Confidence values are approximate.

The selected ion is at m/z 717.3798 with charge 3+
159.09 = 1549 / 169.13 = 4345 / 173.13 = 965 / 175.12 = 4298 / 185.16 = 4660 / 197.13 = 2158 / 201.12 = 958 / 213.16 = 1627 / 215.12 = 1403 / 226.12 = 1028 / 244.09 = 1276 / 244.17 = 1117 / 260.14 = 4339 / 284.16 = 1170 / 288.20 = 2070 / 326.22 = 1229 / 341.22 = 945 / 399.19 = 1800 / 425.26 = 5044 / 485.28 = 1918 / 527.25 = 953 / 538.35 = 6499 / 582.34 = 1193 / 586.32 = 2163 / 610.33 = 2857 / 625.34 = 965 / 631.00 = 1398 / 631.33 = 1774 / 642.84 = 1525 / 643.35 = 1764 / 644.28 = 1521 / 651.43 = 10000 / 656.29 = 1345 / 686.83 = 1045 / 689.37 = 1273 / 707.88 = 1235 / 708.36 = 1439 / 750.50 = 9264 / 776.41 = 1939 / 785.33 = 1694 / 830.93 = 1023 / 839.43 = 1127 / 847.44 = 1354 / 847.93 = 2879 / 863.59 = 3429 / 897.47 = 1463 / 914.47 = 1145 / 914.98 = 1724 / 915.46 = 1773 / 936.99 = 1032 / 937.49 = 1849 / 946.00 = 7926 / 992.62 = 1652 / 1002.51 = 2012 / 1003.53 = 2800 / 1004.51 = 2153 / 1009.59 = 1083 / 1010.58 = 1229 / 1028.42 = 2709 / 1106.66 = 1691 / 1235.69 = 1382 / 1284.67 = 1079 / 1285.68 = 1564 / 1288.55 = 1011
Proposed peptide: MKPVSDQEENELVILHLR [0.99]
Modified residues: none
Formula: C93H156N26O30S
Cleavages seen: 13 of 17
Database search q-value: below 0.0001
Taxon: Homo sapiens
Measured neutral mass: 2149.118 Da
Order not fixed by the main ion series: M1-K2, S5-E8
Labelled peaks:
* 651.43 = y_5+
* 750.50 = y_6+
* 946.00 = y_16++
* 538.35 = y_4+
* 425.26 = y_3+
* 185.16 = int. LV-CO
* 169.13 = int. PV-CO
* 260.14 = b_2+
* 175.12 = y_1+
* 863.59 = y_7+
* 847.93 = y_14++
* 197.13 = int. PV
* 288.20 = y_2+
* 937.49 = y_16-NH3++
* 399.19 = int. PVSD
* 631.33 = y_16+++ isotope
* 1106.66 = y_9+
* 992.62 = y_8+
* 213.16 = int. LV
* 644.28 = b_11++
* 897.47 = y_15++
* 631.00 = y_16+++
* 1235.69 = y_10+
* 656.29 = int. PVSDQE
* 244.09 = int. DQ
* 326.22 = y_5++
* 284.16 = int. PVS
* 839.43 = y_14-NH3++
* 936.99 = y_16-H2O++
* 527.25 = int. PVSDQ

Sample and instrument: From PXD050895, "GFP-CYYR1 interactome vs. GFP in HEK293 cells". The sample material stems from Homo sapiens. GFP-Trap pull-down from transfected HEK293 lysates, on-bead trypsin/LysC digestion, C18 StageTip desalting; nanoLC (50 cm C18, 91 min gradient) on Q Exactive HF-X, data-dependent top-20 HCD, label-free quantification. Sample details: strain: HEK293; material: cell lysate; extract: GFP-Trap affinity pull-down. Enzyme used for proteolysis: trypsin. The mass spectrometer used was Q Exactive HF-X, with HCD as the fragmentation method.